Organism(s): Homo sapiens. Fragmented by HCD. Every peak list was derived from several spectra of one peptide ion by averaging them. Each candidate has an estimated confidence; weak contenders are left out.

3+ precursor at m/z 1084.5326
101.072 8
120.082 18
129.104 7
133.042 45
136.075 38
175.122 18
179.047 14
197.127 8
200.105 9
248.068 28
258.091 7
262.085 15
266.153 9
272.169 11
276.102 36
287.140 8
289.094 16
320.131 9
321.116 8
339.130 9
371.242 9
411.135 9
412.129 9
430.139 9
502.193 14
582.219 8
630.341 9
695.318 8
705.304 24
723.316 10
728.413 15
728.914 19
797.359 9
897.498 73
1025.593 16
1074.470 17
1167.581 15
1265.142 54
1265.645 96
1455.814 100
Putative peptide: QASC(+57.02)YIPVGC(+57.02)QSSVC(+57.02)VPVSFKPAVC(+57.02)VPVR
Probability: 0.90
Modified residues: carbamidomethylation on C4, carbamidomethylation on C10, carbamidomethylation on C15 and carbamidomethylation on C25
Intensity explained: 76%
Backbone bonds with an ion: 9 of 28
Protein match: Keratin-associated protein 12-1 (KRTAP12-1, P59990)
Fragment matches:
101.072 8 a(1)
120.082 18 imm(F)
129.104 7 unassigned
133.042 45 imm(C(cam))
136.075 38 imm(Y)
175.122 18 y(1)
179.047 14 unassigned
197.127 8 internal PV
200.105 9 b(2)
248.068 28 internal SC(+57.02)
258.091 7 unassigned
262.085 15 unassigned
266.153 9 unassigned
272.169 11 unassigned
276.102 36 unassigned
287.140 8 b(3)
289.094 16 internal C(+57.02)Q
320.131 9 unassigned
321.116 8 unassigned
339.130 9 unassigned
371.242 9 y(3)
411.135 9 internal SC(+57.02)Y
412.129 9 unassigned
430.139 9 b(4)-NH3
502.193 14 unassigned
582.219 8 unassigned
630.341 9 y(5)
695.318 8 a(6)
705.304 24 b(6)-H2O
723.316 10 b(6)
728.413 15 y(13)²⁺
728.914 19 y(13)²⁺ 13C
797.359 9 unassigned
897.498 73 y(8)
1025.593 16 y(9)
1074.470 17 unassigned
1167.581 15 unassigned
1265.142 54 y(23)²⁺
1265.645 96 y(23)²⁺ 13C
1455.814 100 y(13)